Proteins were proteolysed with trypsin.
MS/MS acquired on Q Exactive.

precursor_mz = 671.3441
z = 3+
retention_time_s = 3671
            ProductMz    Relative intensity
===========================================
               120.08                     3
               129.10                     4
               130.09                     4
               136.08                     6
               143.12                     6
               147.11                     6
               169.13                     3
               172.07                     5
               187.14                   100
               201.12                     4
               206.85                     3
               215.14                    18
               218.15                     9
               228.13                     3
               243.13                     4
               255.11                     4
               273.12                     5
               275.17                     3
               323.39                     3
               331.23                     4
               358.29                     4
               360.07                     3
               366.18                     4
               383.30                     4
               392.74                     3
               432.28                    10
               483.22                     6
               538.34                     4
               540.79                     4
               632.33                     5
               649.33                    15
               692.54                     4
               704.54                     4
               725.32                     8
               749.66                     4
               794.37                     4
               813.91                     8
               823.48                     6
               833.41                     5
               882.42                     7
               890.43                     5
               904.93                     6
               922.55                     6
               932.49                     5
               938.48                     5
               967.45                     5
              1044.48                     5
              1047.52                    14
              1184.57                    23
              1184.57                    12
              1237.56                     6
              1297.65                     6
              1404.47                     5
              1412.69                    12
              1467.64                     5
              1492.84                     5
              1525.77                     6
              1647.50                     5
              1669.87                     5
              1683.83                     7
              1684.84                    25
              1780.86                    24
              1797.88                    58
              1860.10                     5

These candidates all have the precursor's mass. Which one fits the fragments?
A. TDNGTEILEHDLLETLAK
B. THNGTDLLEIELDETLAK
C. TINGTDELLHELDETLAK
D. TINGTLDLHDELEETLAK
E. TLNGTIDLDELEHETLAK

The answer is D.

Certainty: very high, 99%
Interpreted peaks: y1-H2O (129.10); y1-NH3 (130.09); y1 (147.11); int. NG (172.07); a2 (187.14); y2-NH3 (201.12); b2 (215.14); y2 (218.15); int. IN (228.13); int. EL (243.13); int. NGT-H2O (255.11); int. NGT (273.12); y3 (331.23); int. DLH (366.18); y4 (432.28); y11^2+ (649.33); y14^2+ (813.91); y15-H2O^2+ (833.41); y16-H2O^2+ (890.43); y8 (932.49); y9 (1047.52); y10 (1184.57); y11 (1297.65); y12 (1412.69); y13 (1525.77); y15 (1683.83); y16-NH3 (1780.86); y16 (1797.88)